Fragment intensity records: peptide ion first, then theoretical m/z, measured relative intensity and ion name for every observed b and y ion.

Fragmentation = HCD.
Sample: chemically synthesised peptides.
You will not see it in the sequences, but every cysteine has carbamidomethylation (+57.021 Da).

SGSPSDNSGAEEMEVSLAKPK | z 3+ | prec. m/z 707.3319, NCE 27
145.061 : 16 b2
147.113 : 1 y1
232.093 : 20 b3
244.166 : 19 y2
278.694 : 1 y5(2+)
322.211 : 4 y6(2+)
329.146 : 1 b4
371.745 : 6 y7(2+)
372.261 : 8 y3
416.178 : 1 b5
436.266 : 3 y8(2+)
443.298 : 10 y4
501.786 : 6 y9(2+)
531.205 : 1 b6
556.382 : 9 y5
566.308 : 4 y10(2+)
643.414 : 36 y6
645.247 : 1 b7
666.347 : 1 y12(2+)
694.858 : 9 y13(2+)
732.279 : 1 b8
738.374 : 10 y14(2+)
742.482 : 20 y7
795.396 : 13 y15(2+)
852.909 : 18 y16(2+)
860.338 : 1 b10
871.525 : 13 y8
896.425 : 37 y17(2+)
944.951 : 100 y18(2+)
988.467 : 5 y19(2+)
989.381 : 1 b11
1002.565 : 7 y9
1016.978 : 2 y20(2+)
1118.423 : 3 b12
1131.608 : 4 y10
1249.464 : 1 b13
1260.650 : 2 y11
1331.688 : 1 y12
1378.506 : 1 b14
1388.709 : 2 y13
1475.741 : 1 y14

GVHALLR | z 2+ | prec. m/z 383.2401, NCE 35
157.097 : 2 b2
175.119 : 24 y1
288.203 : 5 y2
294.156 : 14 b3
296.184 : 2 b6(2+)
305.195 : 100 y5(2+)
354.729 : 2 y6(2+)
365.193 : 4 b4
401.287 : 29 y3
472.324 : 95 y4
478.277 : 2 b5
609.383 : 29 y5

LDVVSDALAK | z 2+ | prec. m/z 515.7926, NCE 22
147.113 : 6 y1
218.150 : 3 y2
229.118 : 76 b2
328.187 : 61 b3
331.234 : 2 y3
401.737 : 24 y8(2+)
427.255 : 18 b4
459.251 : 17 y9(2+)
514.287 : 2 b5
517.298 : 10 y5
604.330 : 100 y6
703.398 : 81 y7
802.467 : 68 y8
917.494 : 27 y9

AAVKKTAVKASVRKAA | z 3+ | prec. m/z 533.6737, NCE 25
143.081 : 10 b2
351.716 : 11 y7(2+)
415.764 : 30 y8(2+)
449.298 : 100 b9(2+)
484.816 : 45 b10(2+)
528.332 : 59 b11(2+)
551.341 : 29 y11(2+)
615.388 : 70 y12(2+)
631.389 : 43 y6
679.436 : 98 y13(2+)
702.426 : 85 y7
728.970 : 45 y14(2+)
764.488 : 14 y15(2+)
769.493 : 25 b8
830.521 : 17 y8

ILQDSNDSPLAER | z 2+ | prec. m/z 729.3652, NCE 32
175.119 : 15 y1
227.175 : 28 b2
304.162 : 15 y2
355.234 : 11 b3
375.199 : 24 y3
470.261 : 5 b4
488.283 : 6 y4
557.293 : 2 b5
585.336 : 65 y5
616.281 : 8 y11(2+)
672.367 : 75 y6
672.823 : 5 y12(2+)
786.363 : 2 b7
787.394 : 28 y7
873.395 : 1 b8
901.437 : 31 y8
970.448 : 4 b9
988.469 : 62 y9
1103.496 : 100 y10
1231.555 : 50 y11
1344.639 : 5 y12

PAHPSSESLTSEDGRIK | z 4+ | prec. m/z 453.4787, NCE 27
147.113 : 6 y1
169.097 : 3 b2
237.163 : 4 y4(2+)
245.624 : 5 b5(2+)
294.677 : 2 y5(2+)
306.156 : 9 b3
353.661 : 5 b7(2+)
359.198 : 3 y6(2+)
397.177 : 8 b8(2+)
402.714 : 9 y7(2+)
403.209 : 3 b4
453.238 : 100 y8(2+)
473.319 : 6 y4
490.241 : 2 b5
502.586 : 14 y14(3+)
509.780 : 3 y9(2+)
548.273 : 2 y15(3+)
553.296 : 11 y10(2+)
577.273 : 2 b6
588.346 : 9 y5
661.333 : 8 y12(2+)
704.849 : 4 y13(2+)
706.315 : 2 b7
717.389 : 7 y6
753.376 : 4 y14(2+)
793.348 : 6 b8
804.421 : 8 y7
905.469 : 3 y8
906.432 : 3 b9

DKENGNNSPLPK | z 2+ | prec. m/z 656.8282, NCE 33
147.113 : 11 y1
244.129 : 14 b2
244.166 : 100 y2
357.250 : 2 y3
373.172 : 11 b3
430.181 : 2 b8(2+)
454.302 : 15 y4
487.215 : 4 b4
541.334 : 7 y5
544.236 : 5 b5
599.315 : 7 y11(2+)
655.377 : 4 y6
769.420 : 5 y7
772.322 : 2 b7
826.442 : 14 y8
859.354 : 5 b8
940.485 : 27 y9
956.407 : 2 b9
1069.527 : 40 y10

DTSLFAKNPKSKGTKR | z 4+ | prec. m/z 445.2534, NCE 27
175.119 : 3 y1
217.082 : 15 b2
231.145 : 2 y4(2+)
295.193 : 1 y5(2+)
301.191 : 4 y8(3+)
303.214 : 1 y2
304.114 : 2 b3
338.709 : 3 y6(2+)
339.205 : 2 y9(3+)
381.903 : 3 y10(3+)
402.756 : 1 y7(2+)
405.582 : 11 y11(3+)
451.283 : 10 y8(2+)
454.605 : 58 y12(3+)
461.283 : 4 y4
492.300 : 28 y13(3+)
508.304 : 8 y9(2+)
521.311 : 100 y14(3+)
535.298 : 1 b15(3+)
554.993 : 8 y15(3+)
572.352 : 8 y10(2+)
589.378 : 1 y5
607.870 : 16 y11(2+)
659.362 : 1 b12(2+)
676.410 : 5 y6
681.404 : 26 y12(2+)
737.946 : 1 y13(2+)
901.558 : 1 y8